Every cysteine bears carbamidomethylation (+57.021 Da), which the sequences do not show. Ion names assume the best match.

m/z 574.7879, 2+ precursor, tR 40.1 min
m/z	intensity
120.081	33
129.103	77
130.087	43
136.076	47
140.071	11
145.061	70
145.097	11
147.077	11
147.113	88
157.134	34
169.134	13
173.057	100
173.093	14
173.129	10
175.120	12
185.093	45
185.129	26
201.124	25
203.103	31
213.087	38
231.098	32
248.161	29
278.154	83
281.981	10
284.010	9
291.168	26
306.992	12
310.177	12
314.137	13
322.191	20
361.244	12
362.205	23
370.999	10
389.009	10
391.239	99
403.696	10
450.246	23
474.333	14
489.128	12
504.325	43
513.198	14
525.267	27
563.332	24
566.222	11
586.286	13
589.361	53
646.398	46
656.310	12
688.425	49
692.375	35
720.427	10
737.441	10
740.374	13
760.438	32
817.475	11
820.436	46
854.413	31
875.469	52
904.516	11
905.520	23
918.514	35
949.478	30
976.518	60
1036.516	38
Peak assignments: 129.10 is y1-H2O, 130.09 is y1-NH3, 145.06 is a1, 147.11 is y1, 173.06 is b1, 278.15 is y2, 391.24 is y3, 504.33 is y4, 646.40 is y6, 760.44 is y7, 875.47 is y8, 976.52 is y9
ID: (carb)-ETDNAAIIMK 99%
Mods: carbamylation on the N-terminus
Elemental formula: C47H81N13O18S
Theoretical neutral mass: 1147.5543 Da
Precursor error: +6.0 ppm
Bonds covered: 8 of 9
Protein: Glia maturation factor gamma (GMFG, O60234)
Protein's organism: Homo sapiens
Observed mass: 1147.561 Da
Order taken from the database: none

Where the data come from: Sample source (organism): Homo sapiens. The sample was digested using trypsin. Acquired with HCD fragmentation.